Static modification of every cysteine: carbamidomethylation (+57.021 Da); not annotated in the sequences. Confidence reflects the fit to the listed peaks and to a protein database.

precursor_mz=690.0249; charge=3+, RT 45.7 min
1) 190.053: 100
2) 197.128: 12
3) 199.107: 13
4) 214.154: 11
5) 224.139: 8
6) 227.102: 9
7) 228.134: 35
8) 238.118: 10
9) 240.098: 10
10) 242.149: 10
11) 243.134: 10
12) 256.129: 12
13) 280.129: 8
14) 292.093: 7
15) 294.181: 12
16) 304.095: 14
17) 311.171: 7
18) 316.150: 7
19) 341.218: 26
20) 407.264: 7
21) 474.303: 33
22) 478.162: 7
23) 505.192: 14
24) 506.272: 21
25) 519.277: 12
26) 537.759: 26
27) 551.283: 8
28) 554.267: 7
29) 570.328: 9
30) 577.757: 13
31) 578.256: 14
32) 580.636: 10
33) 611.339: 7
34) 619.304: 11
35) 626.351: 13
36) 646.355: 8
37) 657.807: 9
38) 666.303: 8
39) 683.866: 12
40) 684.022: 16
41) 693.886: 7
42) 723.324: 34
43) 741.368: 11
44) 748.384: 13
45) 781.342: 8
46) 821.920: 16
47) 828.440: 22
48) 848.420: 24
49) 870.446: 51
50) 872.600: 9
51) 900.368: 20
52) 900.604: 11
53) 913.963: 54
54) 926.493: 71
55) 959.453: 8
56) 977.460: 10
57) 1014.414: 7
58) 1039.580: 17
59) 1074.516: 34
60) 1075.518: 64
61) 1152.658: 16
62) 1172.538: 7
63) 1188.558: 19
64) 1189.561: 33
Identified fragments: a2+ (214.154) | b2-H2O+ (224.139) | b2+ (242.149) | b3-H2O+ (311.171) | y15+++ (580.636) | y11++ (626.351) | y12++ (683.866) | precursor-H2O+++ (684.022) | y6+ (741.368) | y13++ (748.384) | y14++ (821.920) | y15++ (870.446) | y16++ (913.963)
ID: QLSPFEDALGRLPPGWER
How sure: 0.90
PTMs: none
Elemental formula: C94H142N26O27
Calculated monoisotopic mass: 2067.0538 Da
Share of listed intensity explained: 20%
Order not shown by the fragments: Q1-L2, A8-L12, P13-R18

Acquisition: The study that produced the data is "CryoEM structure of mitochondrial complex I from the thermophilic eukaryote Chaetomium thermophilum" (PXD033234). The sample was prepared from Thermochaetoides thermophila. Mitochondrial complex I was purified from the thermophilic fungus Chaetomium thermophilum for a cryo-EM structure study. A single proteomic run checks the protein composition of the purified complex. Experimental condition: material: purified mitochondrial complex I. The peptides result from digestion with trypsin. The instrument in this experiment was Orbitrap Fusion Lumos; ions were fragmented by HCD.